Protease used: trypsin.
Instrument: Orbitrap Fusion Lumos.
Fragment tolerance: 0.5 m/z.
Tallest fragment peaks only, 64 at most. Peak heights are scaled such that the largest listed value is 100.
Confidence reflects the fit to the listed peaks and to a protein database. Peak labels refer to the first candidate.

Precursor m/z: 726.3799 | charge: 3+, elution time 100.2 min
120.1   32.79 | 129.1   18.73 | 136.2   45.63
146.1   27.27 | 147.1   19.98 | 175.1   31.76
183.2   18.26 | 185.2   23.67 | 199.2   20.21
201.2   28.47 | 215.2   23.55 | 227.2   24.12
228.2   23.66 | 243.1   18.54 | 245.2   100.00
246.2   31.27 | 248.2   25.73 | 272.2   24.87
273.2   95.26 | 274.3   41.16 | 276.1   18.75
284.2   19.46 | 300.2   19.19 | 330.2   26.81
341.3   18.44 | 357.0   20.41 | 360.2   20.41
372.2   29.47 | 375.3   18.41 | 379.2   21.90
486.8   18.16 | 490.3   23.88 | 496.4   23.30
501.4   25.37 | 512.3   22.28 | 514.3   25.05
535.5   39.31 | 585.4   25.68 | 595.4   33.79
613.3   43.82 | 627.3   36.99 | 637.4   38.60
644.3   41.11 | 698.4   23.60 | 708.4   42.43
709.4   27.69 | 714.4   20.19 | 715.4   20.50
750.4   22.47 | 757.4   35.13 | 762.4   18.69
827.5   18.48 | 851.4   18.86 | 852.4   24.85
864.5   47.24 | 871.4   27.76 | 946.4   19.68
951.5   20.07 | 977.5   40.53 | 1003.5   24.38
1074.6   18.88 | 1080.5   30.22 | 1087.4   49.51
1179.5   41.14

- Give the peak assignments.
  147.1: y1 +K, 248.2: y2 +T, 490.3: y4 +LE, 637.4: y5 +F, 750.4: y6 +L, 864.5: y7 +N, 977.5: y8 +I, 183.2: b1 +[Delta:H(2)C(2)]-R, 185.2: b3++ +GE, 644.3: b5 +M[Oxidation]Q, 757.4: b6 +L, 379.2: b6++, 871.4: b7 +N, 486.8: b8++ +T, 1087.4: b9 +D, 714.4: b12++ +IIN, 129.1: y1-H2O, 535.5: b9-H2O++, 341.3: a3, 120.1: F immonium

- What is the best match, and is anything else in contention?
  [Delta:H(2)C(2)]-RGEM[Oxidation]QLNTDIINLFLETK, probability 0.85